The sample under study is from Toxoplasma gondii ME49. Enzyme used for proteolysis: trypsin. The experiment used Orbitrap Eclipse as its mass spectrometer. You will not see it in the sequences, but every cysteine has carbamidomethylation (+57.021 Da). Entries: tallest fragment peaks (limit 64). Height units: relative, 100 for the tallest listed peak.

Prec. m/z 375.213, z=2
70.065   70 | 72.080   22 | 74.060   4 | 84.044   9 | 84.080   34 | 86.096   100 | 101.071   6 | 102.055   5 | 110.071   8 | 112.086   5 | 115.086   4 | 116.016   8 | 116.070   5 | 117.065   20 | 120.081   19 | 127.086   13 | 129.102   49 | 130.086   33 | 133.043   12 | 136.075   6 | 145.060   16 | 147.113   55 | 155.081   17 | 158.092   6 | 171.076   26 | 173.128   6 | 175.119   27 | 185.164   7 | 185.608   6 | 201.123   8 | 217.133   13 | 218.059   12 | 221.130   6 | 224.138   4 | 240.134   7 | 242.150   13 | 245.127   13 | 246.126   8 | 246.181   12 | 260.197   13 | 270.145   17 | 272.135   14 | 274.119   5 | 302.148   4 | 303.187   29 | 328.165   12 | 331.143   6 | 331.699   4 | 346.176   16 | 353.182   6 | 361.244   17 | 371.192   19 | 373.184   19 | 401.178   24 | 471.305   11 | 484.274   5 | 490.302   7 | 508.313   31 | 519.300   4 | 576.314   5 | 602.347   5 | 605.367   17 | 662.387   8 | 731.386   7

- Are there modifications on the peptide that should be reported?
  No, nothing to report.

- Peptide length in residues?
  7 residues.

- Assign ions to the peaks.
  147.113  y1 +K
260.197  y2 +L
361.244  y3 +T
508.313  y4 +F
605.367  y5 +P
303.187  y5^2
662.387  y6 +G
331.699  y6^2
145.060  b2 +SG
129.102  y1-H2O
130.086  y1-NH3
490.302  y4-H2O
117.065  a2
127.086  int GP-CO
155.081  int GP
217.133  int PF-CO
245.127  int PF
302.148  int GPF
328.165  int PFT-H2O
346.176  int PFT
70.065  imm(P)
74.060  imm(T)
84.080  imm(K-NH3)
86.096  imm(L/I)
120.081  imm(F)

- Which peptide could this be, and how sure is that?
  SGPFTLK
P(correct): 99%

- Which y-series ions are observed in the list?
  y1, y2, y3, y4, y5 and y6.

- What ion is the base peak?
  m/z 86.096 is imm(L/I): the immonium ion of leucine or isoleucine.

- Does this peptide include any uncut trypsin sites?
  No missed cleavages.